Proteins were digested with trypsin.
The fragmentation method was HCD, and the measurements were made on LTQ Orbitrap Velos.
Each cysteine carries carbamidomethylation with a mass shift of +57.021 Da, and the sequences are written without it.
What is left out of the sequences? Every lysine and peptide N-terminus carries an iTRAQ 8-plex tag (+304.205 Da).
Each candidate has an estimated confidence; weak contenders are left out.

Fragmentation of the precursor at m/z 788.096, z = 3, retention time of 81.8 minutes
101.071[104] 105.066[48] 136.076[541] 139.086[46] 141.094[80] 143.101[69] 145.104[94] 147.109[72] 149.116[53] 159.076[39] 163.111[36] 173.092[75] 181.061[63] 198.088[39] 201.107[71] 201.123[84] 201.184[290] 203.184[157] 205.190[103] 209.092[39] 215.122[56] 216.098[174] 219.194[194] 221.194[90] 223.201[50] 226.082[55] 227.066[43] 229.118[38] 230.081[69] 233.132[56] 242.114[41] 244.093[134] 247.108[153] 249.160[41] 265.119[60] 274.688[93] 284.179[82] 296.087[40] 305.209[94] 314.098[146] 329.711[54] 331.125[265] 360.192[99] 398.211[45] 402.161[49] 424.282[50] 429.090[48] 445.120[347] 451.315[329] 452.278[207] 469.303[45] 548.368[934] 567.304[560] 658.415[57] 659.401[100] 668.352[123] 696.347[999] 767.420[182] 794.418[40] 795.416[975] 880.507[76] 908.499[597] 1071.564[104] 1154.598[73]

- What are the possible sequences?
  FDEVLYTASQDLQPK, probability 99%

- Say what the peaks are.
  101.071 = immonium Q | 136.076 = immonium Y | 159.076 = AS internal | 173.092 = TA internal | 198.088 = SQ-H2O internal | 201.123 = EV-CO internal | 216.098 = SQ internal | 229.118 = EV internal | 244.093 = QD internal | 247.108 = YT-H2O internal | 265.119 = YT internal | 274.688 = y2++ | 305.209 = whole tag | 331.125 = SQD internal | 402.161 = ASQD internal | 424.282 = a1 | 451.315 = y1 | 452.278 = b1 | 548.368 = y2 | 567.304 = b2 | 658.415 = y3-H2O | 659.401 = y3-NH3 | 668.352 = a3 | 696.347 = b3 | 767.420 = a4 | 795.416 = b4 | 880.507 = a5 | 908.499 = b5 | 1071.564 = b6 | 1154.598 = b7-H2O

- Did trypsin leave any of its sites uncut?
  Count: 0.

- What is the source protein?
  Probable arginine--tRNA ligase, mitochondrial (Rars2, B0BNA3, Rattus norvegicus), residues 505 to 519.

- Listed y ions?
  y1 and y2.